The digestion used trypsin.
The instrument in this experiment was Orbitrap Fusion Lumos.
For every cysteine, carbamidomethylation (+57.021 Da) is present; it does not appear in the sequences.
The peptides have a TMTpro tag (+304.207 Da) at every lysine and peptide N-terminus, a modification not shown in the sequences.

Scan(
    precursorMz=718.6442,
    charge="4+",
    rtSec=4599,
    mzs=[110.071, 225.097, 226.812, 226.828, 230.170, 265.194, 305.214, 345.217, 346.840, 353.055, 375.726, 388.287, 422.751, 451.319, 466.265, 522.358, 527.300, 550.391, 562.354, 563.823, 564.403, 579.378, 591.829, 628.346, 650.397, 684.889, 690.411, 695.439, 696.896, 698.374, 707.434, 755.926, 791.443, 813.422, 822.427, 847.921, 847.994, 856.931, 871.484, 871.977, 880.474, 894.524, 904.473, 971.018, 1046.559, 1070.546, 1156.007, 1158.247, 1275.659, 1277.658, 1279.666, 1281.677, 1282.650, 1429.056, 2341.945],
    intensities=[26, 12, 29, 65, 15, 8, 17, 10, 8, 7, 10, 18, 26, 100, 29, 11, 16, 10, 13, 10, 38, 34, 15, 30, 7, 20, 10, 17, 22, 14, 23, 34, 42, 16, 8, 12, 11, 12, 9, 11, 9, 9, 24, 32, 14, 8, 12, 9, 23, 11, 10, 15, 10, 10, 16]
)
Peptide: EMKEELAAALMDSHQQK (very high)
Modifications: only the fixed ones; Molecular formula: C105[13C]21H210N26[15N]6O38S2; Monoisotopic mass: 2870.5452 Da; Explained intensity: 47%; Backbone bonds with an ion: 12 of 16; Precursor neutral mass: 2870.548 Da; Order taken from the database: E1-E4
Peak annotations: 110.071 is H immonium, 225.097 is int(SH), 305.214 is intact tag, 422.751 is y4^2, 451.319 is y1, 466.265 is y5^2, 562.354 is y2-17, 563.823 is b4^2, 579.378 is y2, 628.346 is b5^2, 684.889 is b6^2, 690.411 is y3-17, 707.434 is y3, 755.926 is b8^2, 791.443 is b9^2, 847.994 is b10^2, 971.018 is b12^2, 1046.559 is y6